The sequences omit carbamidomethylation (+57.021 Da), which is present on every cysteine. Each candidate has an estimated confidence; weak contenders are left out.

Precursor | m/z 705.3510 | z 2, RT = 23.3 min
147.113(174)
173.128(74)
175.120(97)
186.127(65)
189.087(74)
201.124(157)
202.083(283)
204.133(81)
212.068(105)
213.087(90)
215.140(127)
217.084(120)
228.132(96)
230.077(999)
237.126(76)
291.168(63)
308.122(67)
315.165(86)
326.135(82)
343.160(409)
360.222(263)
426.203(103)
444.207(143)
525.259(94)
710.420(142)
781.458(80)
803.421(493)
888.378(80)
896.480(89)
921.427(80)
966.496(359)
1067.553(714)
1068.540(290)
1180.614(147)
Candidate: NDITYSENLNVK
Match confidence: 99%
Mods: none | Chemical formula: C60H96N16O23 | Monoisotopic mass: 1408.6834 Da | Error: +2.9 ppm | Intensity explained: 62% | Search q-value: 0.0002 | Observed mass: 1408.687 Da | Residues the ladder does not order: N1-D2, S6-L9, N10-V11
What each peak is: 147.11 [y1], 360.22 [y3], 803.42 [y7], 966.50 [y8], 1180.61 [y10], 230.08 [b2], 343.16 [b3], 444.21 [b4], 525.26 [y9-H2O 2+], 212.07 [b2-H2O], 326.14 [b3-NH3], 426.20 [b4-H2O], 202.08 [a2], 315.17 [a3], 215.14 [int(IT)], 228.13 [int(NL)]

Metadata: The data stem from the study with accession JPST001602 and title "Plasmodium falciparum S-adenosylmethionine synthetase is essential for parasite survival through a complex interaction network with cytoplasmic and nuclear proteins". Experimental condition: organism: Plasmodium falciparum; strain: NF54; extract: streptavidin pull-down of biotinylated proteins; method: nanoLC-MS/MS Orbitrap Exploris 480 DDA positive mode. Cleavage enzyme: trypsin. Fragmentation: HCD.